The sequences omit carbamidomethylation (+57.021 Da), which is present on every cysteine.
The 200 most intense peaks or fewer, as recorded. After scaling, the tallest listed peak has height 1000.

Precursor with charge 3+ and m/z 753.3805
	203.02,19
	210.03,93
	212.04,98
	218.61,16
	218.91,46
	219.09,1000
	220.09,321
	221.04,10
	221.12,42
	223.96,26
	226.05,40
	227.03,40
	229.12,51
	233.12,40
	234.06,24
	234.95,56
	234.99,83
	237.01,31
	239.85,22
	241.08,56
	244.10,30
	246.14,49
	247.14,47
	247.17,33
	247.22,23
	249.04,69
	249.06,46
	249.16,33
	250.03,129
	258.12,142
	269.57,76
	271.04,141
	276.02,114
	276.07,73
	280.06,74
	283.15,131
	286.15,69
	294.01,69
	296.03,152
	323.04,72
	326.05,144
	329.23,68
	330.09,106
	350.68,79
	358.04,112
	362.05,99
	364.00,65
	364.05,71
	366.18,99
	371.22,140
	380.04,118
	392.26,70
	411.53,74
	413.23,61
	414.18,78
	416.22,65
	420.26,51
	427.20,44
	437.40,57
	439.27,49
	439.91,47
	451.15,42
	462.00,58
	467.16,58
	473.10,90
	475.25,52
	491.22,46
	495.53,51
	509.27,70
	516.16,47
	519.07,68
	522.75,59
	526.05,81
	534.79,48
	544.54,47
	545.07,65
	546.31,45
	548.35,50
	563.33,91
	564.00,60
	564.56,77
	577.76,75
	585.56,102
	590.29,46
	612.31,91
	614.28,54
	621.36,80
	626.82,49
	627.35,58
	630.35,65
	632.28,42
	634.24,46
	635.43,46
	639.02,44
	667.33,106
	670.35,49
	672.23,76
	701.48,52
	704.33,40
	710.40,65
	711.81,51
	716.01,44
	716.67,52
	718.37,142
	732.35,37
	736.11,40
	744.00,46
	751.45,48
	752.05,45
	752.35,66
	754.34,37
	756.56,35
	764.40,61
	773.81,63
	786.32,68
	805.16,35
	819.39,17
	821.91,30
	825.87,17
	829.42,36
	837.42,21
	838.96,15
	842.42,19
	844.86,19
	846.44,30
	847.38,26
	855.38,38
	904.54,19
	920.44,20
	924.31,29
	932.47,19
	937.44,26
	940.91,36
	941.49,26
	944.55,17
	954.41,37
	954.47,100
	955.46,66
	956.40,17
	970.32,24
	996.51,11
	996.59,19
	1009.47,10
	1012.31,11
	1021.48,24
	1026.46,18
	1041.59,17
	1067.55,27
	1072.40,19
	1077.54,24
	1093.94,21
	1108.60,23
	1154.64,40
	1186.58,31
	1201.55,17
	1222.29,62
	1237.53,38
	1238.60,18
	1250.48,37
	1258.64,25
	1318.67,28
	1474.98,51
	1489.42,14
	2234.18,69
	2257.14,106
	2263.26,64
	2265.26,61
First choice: TSNIESVPIYSIDEFFLQR
Match confidence: 0.90
Also possible: none
Calculated mass: 2257.1267 Da
Precursor mass error: -3.1 ppm
Backbone bonds with an ion: 8 of 18
Organism: Saccharomyces cerevisiae
Order not shown by the fragments: T1-I4, E5-S6, P8-I9, Y10-S11, D13-E14, F16-R19
Fragment annotation: 563.33 [y4], 710.40 [y5], 954.47 [y7], 1067.55 [y8], 764.40 [y12(2+)], 416.22 [b4], 632.28 [b6], 941.49 [b9], 286.15 [y2-NH3], 546.31 [y4-NH3], 937.44 [y7-NH3], 614.28 [b6-H2O]

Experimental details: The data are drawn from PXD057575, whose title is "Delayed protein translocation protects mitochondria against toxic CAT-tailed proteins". Organism(s): Saccharomyces cerevisiae. Recorded for this sample: material: cells; treatment: GFP-Trap pull-down of NS-mtGFP; medium: SLac-Ura with 0.5% galactose; time: 20 h growth; extract: on-bead tryptic digest. Protein cleavage by trypsin. Measurements were performed with impact II as the instrument. The software merged each recognised isotope cluster into one peak at charge 1.